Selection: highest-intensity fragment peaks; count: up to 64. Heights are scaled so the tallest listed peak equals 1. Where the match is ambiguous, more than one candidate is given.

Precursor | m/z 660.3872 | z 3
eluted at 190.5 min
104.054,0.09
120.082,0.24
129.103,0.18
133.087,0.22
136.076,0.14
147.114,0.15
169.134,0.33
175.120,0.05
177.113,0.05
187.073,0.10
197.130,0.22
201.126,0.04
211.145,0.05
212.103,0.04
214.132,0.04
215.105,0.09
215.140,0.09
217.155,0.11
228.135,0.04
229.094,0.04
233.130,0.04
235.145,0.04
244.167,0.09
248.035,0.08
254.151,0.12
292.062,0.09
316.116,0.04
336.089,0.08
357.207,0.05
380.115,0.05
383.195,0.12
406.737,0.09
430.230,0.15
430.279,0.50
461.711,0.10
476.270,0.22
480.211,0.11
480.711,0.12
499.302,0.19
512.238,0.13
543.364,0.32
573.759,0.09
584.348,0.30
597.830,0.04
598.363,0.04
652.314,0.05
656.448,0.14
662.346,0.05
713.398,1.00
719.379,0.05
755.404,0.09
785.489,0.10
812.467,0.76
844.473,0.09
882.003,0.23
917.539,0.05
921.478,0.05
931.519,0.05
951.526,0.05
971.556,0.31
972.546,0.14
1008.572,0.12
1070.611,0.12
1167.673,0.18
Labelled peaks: 217.155 [y(2) +VV], 430.279 [y(4) +GR], 543.364 [y(5) +L], 656.448 [y(6) +L], 785.489 [y(7) +E], 971.556 [y(9) +GE], 1070.611 [y(10) +V], 1167.673 [y(11) +P], 584.348 [y(11)++], 499.302 [b(5)], 598.363 [b(6) +V], 713.398 [b(7) +D], 357.207 [b(7)++], 812.467 [b(8) +V], 406.737 [b(8)++], 597.830 [b(12)++], 662.346 [b(13)++ +E], 882.003 [b(17)++], 931.519 [b(18)++ +V], 169.134 [VP-CO internal], 187.073 [GE internal], 197.130 [VP internal], 214.132 [GR internal], 215.105 [VD internal], 254.151 [PVG internal], 316.116 [GEE internal], 383.195 [PVGE internal], 512.238 [PVGEE internal]
First choice: RTGAIVDVPVGEELLGRVV
Estimated confidence: 0.99
Elemental formula: C87H151N25O27
Backbone bonds with an ion: 12 of 18
Source protein: ATP synthase F(1) complex subunit alpha, mitochondrial (ATP5F1A, P25705)
Location: 133-151
Taxon: Homo sapiens
Precursor neutral mass: 1978.140 Da

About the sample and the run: The sample was taken from Homo sapiens. Experimental condition: method: Q Exactive, LC-MS/MS. Precursor fragmentation: HCD.